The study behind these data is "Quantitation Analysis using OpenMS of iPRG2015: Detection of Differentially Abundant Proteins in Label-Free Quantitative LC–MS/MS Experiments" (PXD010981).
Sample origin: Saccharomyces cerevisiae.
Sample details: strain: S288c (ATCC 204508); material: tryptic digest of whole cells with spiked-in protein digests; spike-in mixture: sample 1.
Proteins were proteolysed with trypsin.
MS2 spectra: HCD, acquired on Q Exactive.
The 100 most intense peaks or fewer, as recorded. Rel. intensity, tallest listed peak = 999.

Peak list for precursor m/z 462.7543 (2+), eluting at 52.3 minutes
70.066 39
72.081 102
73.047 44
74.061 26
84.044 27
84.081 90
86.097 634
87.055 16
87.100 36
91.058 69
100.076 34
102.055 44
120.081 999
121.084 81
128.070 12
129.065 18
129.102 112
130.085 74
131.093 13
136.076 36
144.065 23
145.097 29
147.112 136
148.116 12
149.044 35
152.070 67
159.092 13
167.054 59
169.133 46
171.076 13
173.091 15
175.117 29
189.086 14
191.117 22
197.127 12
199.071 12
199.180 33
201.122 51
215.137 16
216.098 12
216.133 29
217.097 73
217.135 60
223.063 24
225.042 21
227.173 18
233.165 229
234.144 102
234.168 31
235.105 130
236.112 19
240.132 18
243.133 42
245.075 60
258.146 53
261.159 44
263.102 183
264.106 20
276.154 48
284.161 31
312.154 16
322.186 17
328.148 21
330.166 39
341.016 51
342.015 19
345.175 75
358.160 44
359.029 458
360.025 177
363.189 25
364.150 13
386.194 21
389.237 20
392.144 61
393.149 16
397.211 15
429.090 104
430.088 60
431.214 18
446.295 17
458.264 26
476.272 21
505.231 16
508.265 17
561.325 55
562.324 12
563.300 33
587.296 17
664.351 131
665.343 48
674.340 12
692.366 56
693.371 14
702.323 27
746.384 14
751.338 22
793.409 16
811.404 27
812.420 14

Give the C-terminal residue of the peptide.
K = lysine.

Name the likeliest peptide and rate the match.
LFTSLESK
Posterior probability: 99%

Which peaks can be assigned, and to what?
147.112 y1, 234.144 y2, 363.189 y3, 476.272 y4, 563.300 y5, 664.351 y6, 811.404 y7, 261.159 b2, 129.102 y1-H2O, 130.085 y1-NH3, 216.133 y2-H2O, 345.175 y3-H2O, 458.264 y4-H2O, 793.409 y7-H2O, 397.211 y7-H2O(2+), 233.165 a2, 171.076 internal-TS-H2O, 189.086 internal-TS, 201.122 internal-SL, 215.137 internal-LE-CO, 243.133 internal-LE, 312.154 internal-SLE-H2O, 330.166 internal-SLE, 431.214 internal-TSLE, 74.061 T immonium, 84.044 E-H2O immonium, 84.081 K-NH3 immonium, 86.097 L/I immonium, 102.055 E immonium, 120.081 F immonium, 87.100 L/I immonium 13C, 121.084 F immonium 13C, 148.116 y1 13C, 234.168 a2 13C

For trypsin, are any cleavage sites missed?
No.

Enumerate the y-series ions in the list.
y1, y2, y3, y4, y5, y6 and y7.

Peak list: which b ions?
b2.

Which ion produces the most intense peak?
The ion at m/z 120.081 is F immonium, corresponding to the immonium ion of phenylalanine.